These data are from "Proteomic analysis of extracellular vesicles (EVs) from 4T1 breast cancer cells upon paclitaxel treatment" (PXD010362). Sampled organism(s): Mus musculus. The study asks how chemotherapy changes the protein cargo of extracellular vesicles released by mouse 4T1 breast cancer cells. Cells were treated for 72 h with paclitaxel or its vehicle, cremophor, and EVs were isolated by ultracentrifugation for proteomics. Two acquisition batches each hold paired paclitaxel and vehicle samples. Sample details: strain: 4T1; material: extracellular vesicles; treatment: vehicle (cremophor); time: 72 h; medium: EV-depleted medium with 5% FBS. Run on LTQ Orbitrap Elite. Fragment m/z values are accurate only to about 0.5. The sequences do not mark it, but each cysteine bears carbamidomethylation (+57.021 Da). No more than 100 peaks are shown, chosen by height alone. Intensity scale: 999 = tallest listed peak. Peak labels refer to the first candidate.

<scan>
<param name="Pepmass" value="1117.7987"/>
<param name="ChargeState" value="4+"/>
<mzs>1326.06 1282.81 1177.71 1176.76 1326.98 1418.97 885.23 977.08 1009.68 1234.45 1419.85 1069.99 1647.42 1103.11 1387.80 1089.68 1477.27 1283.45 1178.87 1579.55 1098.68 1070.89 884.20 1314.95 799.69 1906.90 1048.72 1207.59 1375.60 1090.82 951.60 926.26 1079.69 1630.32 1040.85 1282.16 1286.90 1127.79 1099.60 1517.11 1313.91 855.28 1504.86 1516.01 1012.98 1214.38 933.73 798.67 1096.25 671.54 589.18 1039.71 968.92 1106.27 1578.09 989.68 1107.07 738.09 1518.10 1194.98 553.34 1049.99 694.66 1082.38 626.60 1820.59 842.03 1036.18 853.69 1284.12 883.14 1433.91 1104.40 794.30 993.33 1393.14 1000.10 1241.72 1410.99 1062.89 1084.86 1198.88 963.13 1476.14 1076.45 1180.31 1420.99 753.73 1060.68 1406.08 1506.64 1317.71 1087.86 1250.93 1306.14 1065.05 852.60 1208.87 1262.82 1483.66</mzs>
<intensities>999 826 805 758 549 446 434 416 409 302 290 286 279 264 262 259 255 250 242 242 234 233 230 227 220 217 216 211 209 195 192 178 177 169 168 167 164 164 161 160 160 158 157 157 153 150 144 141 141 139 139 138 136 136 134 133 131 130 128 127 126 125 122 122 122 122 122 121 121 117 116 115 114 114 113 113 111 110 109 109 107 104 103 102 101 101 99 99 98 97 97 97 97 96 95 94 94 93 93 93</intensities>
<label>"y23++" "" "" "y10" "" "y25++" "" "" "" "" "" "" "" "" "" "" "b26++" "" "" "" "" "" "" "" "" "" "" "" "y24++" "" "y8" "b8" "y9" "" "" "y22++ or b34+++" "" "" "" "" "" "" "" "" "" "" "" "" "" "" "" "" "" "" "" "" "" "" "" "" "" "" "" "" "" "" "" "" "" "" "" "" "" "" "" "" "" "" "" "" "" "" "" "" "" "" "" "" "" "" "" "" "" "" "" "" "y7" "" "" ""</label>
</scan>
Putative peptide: YFGGTEDRLSCFAQSVSPAEKWSVHIAMHPQVNIYSVTR - 0.99
Modifications: only the fixed ones
Calculated monoisotopic mass: 4467.1529 Da
Precursor mass error: +2.9 ppm
Backbone bonds with an ion: 9 of 38
From protein: Fascin (Fscn1, Q61553)
Protein positions: 111-149
Order not shown by the fragments: Y1-R8, L9-Q14, S17-I26, A27-H29, N33-R39